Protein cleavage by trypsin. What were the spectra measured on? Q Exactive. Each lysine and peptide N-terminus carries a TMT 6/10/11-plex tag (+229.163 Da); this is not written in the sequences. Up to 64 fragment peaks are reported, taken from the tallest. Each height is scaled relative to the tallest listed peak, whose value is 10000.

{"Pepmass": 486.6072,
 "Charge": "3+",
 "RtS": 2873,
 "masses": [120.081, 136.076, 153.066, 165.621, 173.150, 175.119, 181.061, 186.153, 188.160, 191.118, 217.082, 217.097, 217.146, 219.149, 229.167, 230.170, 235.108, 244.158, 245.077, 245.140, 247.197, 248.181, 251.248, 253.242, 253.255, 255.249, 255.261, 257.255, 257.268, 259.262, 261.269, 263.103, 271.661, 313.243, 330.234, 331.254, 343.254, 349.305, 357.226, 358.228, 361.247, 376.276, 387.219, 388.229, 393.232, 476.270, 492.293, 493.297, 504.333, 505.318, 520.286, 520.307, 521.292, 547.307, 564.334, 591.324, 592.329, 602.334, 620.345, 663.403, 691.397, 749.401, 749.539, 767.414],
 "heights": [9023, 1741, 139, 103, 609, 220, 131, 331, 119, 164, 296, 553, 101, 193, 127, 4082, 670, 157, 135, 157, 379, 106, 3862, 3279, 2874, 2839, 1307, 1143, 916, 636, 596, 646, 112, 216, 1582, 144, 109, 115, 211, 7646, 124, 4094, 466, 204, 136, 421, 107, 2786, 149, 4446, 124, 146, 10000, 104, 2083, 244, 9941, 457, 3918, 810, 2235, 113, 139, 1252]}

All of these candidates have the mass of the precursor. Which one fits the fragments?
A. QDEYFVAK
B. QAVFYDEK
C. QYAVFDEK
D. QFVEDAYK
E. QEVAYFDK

The answer is C.

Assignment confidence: 0.99
Peak assignments: [(521.29, "b2"), (592.33, "b3"), (120.08, "imm. F"), (358.23, "b1"), (505.32, "y2"), (376.28, "y1"), (230.17, "cleaved tag"), (620.35, "y3"), (493.30, "a2"), (691.40, "b4"), (564.33, "a3"), (136.08, "imm. Y"), (330.23, "a1"), (767.41, "y4"), (663.40, "a4"), (235.11, "internal YA"), (263.10, "internal FD"), (602.33, "y3-H2O"), (217.08, "internal DE-CO"), (244.16, "y2-H2O++"), (245.08, "internal DE"), (749.40, "y4-H2O")]